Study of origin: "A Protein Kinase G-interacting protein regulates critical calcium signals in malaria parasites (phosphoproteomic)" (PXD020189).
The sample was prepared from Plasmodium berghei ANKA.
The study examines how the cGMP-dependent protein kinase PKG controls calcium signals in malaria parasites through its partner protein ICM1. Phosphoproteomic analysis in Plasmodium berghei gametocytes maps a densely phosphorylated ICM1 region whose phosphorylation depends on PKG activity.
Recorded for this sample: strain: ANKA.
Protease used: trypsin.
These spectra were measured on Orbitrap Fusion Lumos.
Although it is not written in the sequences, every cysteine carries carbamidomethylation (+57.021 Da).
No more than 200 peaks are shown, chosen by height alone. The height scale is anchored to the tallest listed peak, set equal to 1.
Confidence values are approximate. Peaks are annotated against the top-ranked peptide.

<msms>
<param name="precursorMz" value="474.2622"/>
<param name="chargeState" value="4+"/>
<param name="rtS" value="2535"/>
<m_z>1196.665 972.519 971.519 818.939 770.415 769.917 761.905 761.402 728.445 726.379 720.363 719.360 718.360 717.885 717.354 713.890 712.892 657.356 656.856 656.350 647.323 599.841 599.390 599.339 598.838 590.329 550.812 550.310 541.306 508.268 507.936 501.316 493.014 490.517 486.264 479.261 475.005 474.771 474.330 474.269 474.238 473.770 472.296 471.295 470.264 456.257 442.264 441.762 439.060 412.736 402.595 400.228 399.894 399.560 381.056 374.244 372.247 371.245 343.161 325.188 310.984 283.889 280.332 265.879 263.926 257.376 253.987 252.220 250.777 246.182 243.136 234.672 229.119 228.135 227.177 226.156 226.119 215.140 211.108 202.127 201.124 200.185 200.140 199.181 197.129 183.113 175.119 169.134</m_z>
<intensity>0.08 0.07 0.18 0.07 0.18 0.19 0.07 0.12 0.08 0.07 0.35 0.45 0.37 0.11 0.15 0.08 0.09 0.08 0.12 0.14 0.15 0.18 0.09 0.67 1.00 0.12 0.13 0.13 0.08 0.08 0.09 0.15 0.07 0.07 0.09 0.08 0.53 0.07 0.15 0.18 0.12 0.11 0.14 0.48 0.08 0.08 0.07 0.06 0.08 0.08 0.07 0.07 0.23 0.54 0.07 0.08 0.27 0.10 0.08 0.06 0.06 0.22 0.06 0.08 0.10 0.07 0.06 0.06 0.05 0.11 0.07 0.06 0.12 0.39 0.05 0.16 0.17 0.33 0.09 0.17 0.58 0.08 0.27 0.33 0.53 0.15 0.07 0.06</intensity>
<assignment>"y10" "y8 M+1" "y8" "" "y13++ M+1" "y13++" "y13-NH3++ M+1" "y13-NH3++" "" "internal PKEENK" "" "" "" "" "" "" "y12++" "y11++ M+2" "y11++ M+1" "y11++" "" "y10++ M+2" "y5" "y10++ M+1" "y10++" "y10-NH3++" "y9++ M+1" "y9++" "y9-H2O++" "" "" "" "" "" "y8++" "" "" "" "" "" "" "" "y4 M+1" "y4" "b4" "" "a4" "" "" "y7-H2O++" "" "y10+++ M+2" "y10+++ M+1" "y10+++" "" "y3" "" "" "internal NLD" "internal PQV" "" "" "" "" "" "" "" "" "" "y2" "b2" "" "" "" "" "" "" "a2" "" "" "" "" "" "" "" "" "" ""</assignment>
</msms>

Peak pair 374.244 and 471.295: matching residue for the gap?
Subtraction gives 97.051, which matches the residue mass of proline (P) (97.053).

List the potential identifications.
* EIINLDPKEENKPQVK, 99%

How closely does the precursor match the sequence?
That is an error of -0.6 ppm, since the calculated m/z is 474.2625.